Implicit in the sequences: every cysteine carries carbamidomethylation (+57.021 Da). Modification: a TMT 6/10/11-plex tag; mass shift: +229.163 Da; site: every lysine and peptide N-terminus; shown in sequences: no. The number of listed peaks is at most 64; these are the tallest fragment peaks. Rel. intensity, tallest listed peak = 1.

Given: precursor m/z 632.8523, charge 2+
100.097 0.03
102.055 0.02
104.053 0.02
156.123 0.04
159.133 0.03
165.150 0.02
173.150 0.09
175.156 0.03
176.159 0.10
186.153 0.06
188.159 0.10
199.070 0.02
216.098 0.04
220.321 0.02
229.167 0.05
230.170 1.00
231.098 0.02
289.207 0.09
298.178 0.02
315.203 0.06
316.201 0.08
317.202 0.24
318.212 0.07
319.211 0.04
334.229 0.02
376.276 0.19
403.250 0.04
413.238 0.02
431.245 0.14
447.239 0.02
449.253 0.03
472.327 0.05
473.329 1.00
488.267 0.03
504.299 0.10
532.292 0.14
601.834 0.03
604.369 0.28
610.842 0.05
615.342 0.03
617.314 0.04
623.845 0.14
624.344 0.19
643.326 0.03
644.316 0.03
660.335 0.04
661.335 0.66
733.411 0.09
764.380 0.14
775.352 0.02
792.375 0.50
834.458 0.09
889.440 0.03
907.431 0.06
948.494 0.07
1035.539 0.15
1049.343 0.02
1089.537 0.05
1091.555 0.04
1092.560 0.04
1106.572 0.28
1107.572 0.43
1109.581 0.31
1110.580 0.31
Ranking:
1) SNTEMPK [very strong, 99%]
Mods: only the fixed ones
Molecular formula: C48[13C]8H95N11[15N]2O17S
Monoisotopic mass: 1263.6899 Da
Error: +0.1 ppm
Cleavages seen: 6 of 6
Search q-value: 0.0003
Precursor neutral mass: 1263.690 Da
Residues the ladder does not order: none
Annotation: 376.28 is y1, 473.33 is y2, 604.37 is y3, 733.41 is y4, 834.46 is y5, 948.49 is y6, 317.20 is b1, 431.25 is b2, 532.29 is b3, 661.34 is b4, 792.38 is b5, 413.24 is b2-H2O, 643.33 is b4-H2O, 775.35 is b5-NH3, 289.21 is a1, 403.25 is a2, 504.30 is a3, 764.38 is a5, 623.85 is precursor-H2O^2, 624.34 is precursor-NH3^2, 216.10 is internal-NT, 231.10 is internal-TE, 102.06 is immonium E, 104.05 is immonium M, 230.17 is whole tag

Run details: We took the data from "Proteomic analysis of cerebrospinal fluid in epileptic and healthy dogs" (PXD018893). Species of origin: Canis lupus familiaris. Conditions of this sample: material: cerebrospinal fluid. The protein sample was treated with trypsin for digestion. Acquired on Q Exactive Plus.